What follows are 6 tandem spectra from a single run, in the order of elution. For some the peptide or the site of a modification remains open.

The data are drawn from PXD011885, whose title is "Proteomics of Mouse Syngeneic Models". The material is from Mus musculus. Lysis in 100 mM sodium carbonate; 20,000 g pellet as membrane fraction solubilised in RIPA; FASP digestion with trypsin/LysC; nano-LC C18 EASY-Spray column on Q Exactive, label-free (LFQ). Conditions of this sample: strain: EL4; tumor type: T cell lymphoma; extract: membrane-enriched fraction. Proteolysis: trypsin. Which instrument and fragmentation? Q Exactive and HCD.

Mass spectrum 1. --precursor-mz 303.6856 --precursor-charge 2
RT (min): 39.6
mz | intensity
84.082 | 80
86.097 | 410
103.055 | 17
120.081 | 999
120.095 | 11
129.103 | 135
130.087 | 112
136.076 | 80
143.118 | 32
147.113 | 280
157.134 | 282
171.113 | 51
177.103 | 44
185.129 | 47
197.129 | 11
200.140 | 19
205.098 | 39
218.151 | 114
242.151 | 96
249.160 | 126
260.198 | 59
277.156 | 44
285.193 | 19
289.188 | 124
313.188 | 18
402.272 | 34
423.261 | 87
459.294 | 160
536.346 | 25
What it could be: unknown

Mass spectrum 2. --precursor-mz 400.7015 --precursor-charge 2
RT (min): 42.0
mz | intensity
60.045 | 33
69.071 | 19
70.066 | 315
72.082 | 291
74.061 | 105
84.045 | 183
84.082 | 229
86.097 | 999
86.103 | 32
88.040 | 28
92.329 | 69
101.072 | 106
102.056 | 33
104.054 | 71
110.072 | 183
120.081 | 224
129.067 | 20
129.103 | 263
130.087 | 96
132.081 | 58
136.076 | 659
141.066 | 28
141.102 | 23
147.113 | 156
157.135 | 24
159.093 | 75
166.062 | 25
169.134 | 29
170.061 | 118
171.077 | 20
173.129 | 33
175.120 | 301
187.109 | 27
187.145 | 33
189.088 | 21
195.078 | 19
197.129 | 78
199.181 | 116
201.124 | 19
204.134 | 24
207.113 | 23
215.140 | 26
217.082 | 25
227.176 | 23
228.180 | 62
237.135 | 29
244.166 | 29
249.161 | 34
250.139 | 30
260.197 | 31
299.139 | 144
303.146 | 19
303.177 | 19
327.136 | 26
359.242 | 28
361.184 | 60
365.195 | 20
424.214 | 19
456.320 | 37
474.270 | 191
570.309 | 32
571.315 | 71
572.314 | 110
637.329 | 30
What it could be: no peptide assigned

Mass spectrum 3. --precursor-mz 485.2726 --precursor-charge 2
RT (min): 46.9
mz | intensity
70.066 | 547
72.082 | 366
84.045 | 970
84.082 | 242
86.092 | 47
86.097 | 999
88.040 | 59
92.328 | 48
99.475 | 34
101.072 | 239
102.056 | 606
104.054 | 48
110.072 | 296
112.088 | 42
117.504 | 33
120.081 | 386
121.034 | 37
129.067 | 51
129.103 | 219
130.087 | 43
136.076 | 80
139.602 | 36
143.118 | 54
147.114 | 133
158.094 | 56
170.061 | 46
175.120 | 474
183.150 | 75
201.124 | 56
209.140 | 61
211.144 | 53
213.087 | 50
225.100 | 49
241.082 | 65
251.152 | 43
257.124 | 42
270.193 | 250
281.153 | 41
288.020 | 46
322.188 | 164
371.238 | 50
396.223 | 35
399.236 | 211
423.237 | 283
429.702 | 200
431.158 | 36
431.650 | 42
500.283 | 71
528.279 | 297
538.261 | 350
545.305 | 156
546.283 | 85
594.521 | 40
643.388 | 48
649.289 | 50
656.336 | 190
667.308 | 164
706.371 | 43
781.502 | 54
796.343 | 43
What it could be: unidentified
Some peaks fit a peptide that may have been co-isolated: RLEEQEEDTFR [z=3] - 175.12 is y1; 270.19 is b2; 322.19 is y2; 399.24 is b3; 423.24 is y3; 528.28 is b4; 538.26 is y4; 656.34 is b5; 667.31 is y5; 796.34 is y6

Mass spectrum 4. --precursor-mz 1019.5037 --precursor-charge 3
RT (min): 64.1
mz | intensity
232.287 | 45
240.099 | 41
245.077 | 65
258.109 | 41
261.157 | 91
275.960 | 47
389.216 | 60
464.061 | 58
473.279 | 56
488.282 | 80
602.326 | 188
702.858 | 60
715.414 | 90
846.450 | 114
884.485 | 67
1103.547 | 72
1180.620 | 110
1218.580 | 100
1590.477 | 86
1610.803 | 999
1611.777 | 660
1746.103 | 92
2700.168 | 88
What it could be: no confident match

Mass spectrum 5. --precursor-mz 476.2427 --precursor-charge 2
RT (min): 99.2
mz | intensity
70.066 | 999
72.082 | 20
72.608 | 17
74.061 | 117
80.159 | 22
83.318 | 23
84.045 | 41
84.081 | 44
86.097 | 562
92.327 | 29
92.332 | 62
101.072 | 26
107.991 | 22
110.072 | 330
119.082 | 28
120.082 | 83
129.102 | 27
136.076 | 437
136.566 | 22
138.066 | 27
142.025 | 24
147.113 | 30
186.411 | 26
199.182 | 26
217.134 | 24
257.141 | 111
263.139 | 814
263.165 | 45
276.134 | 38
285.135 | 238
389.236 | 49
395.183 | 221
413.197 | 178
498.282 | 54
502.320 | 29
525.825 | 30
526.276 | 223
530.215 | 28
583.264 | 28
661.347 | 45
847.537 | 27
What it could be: unidentified

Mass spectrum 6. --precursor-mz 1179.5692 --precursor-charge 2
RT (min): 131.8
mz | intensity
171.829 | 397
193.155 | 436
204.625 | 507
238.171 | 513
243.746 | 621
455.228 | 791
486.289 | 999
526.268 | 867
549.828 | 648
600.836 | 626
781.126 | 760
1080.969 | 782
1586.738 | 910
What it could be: {"SAAATAALDPEEEWDAMLPELK": 0.60, "something unlisted": 0.40}
Identified fragments: 486.29 is y4; 1586.74 is y13; 455.23 is b6-H2O; 526.27 is b7-H2O